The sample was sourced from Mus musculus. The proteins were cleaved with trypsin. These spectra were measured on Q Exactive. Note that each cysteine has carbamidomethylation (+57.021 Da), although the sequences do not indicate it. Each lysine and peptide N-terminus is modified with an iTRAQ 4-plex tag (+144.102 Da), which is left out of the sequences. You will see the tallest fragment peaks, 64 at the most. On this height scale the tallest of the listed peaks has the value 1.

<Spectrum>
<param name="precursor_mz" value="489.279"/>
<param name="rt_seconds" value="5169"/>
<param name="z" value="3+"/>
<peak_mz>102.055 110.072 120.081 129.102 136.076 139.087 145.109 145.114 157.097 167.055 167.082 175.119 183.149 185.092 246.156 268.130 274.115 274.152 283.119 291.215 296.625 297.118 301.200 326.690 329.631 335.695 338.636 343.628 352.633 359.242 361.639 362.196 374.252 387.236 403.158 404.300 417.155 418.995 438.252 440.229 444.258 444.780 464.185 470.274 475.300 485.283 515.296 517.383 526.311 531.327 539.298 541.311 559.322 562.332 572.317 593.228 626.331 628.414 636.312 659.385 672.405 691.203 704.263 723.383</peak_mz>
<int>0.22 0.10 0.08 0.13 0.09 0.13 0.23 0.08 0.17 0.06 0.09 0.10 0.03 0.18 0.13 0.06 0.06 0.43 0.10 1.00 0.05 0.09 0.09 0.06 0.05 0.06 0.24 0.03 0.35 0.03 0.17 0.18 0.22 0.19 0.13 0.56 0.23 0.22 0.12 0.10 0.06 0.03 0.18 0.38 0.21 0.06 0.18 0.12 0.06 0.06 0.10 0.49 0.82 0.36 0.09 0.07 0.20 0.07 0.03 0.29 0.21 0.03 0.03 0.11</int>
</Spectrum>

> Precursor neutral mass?
1464.815 Da, i.e. (m/z − 1.00728) × 3.

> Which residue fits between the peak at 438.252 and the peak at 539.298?
The match is threonine (T): gap 101.046, residue mass 101.048.

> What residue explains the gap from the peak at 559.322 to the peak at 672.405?
The gap comes to 113.083. The residue that fits is leucine or isoleucine (L/I), residue mass 113.084.

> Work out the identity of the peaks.
291.215,y1
559.322,b4
541.311,b4-H2O
274.152,b1
470.274,b3-H2O
562.332,y4-CH4SO
659.385,y5-CH4SO
145.109,intact tag
374.252,y2-CH4SO
102.055,immonium E
475.300,y3-CH4SO
672.405,b5
626.331,y4
387.236,b2
362.196,y5(2+)
185.092,int. PS
157.097,int. PS-CO
246.156,a1
438.252,y2
723.383,y5
539.298,y3
167.082,int. PS-H2O
531.327,a4
359.242,a2

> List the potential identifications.
EITALAPSTM[Oxidation]K (almost certain)

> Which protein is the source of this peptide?
Actin, cytoplasmic 2 (Actg1, P63260), residues 316 to 326 (other genes whose proteins hold it: 5).